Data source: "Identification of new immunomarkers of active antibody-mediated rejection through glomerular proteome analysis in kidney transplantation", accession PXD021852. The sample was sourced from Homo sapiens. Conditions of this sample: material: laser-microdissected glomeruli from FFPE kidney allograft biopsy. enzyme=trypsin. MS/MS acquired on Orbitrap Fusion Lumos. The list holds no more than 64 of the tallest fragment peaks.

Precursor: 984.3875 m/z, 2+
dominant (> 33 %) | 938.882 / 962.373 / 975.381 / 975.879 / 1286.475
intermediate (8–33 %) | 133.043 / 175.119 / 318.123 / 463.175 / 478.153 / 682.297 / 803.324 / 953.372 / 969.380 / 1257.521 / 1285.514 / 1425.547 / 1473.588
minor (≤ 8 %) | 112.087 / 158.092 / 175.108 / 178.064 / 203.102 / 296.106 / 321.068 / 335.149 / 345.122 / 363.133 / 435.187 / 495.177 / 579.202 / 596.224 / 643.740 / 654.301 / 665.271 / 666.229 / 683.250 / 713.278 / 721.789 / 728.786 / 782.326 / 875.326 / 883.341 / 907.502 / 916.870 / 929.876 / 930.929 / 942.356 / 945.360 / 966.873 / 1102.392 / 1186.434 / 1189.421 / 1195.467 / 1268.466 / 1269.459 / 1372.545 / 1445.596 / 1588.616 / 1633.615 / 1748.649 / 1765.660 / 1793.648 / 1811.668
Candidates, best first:
1. TTC[Carbamidomethyl]YRPSC[Carbamidomethyl]C[Carbamidomethyl]VSTC[Carbamidomethyl]C[Carbamidomethyl]R | 0.99
Mass error: +1.4 ppm
Matched intensity: 68%
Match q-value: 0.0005
Measured neutral mass: 1966.760 Da
Order not fixed by the main ion series: none
Peaks accounted for: 1286.475 y10 | 975.879 parent-NH3 2+ | 975.381 parent-H2O 2+ | 682.297 b5 | 133.043 C(cam) immonium | 175.119 y1 | 318.123 y2-NH3 | 1285.514 b10 | 463.175 y7-NH3 2+ | 478.153 y3-NH3 | 1257.521 a10 | 1425.547 y11-NH3 | 1473.588 b12 | 803.324 y12 2+ | 683.250 y5 | 1372.545 b11 | 345.122 b3-H2O | 942.356 y7 | 643.740 y10 2+ | 335.149 y2 | 203.102 b2 | 1588.616 y12-NH3 | 1269.459 y10-NH3 | 363.133 b3 | 665.271 b5-NH3 | 654.301 a5 | 666.229 y5-NH3 | 1186.434 b9 | 782.326 y6 | 596.224 y4 | 112.087 R-NH3 immonium | 1102.392 y8 | 495.177 y3 | 579.202 y4-NH3 | 1748.649 y13-NH3 | 1633.615 b13 | 321.068 internal C[Carbamidomethyl]C[Carbamidomethyl] | 713.278 y11-NH3 2+ | 158.092 y1-NH3 | 883.341 y13 2+ | 728.786 b12-NH3 2+ | 1189.421 y9 | 1445.596 a12 | 721.789 y11 2+ | 1793.648 b14 | 1765.660 y13 | 175.108 a2